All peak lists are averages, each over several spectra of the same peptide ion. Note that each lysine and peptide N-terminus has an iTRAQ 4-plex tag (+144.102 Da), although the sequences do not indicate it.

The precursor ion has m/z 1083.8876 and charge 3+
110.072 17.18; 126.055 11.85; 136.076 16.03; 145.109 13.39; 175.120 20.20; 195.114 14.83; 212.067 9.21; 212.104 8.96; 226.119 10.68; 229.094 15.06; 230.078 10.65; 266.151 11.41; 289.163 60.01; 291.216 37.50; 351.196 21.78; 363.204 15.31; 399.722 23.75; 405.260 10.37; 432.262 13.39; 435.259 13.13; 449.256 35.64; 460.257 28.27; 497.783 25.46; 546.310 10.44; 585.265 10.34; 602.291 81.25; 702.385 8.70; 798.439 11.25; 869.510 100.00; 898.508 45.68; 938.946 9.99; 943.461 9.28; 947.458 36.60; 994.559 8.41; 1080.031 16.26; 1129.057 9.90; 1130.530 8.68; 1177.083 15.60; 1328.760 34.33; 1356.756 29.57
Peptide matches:
1. RGTQNPVPPPPAPPLTNNQGENNIPTDNR | 90%
Monoisotopic mass: 3248.6408 Da
Intensity explained: 65%
Protein match: Uncharacterized protein MAL13P1.336 (MAL13P1.336, Q8ID39)
Protein's organism: Plasmodium falciparum
Order not fixed by the main ion series: R1-N5, P10-A12, P13-E21, N22-I24, P25-D27
Marked peaks:
mz,ion
175.120,y1
289.163,y2
602.291,y5
943.461,y8
947.458,y17++
1080.031,y20++
1177.083,y22++
351.196,b5++
798.439,b6
399.722,b6++
449.256,b7++
994.559,b8
497.783,b8++
546.310,b9++
1356.756,b12
585.265,y5-NH3
938.946,y17-NH3++
1328.760,a12
195.114,internal PP
212.104,internal NP
229.094,internal NN
230.078,internal DN
266.151,internal PPA
363.204,internal PPPA
460.257,internal PPPPA
145.109,tag ion

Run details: Sampled organism(s): Plasmodium falciparum. The method of fragmentation was HCD.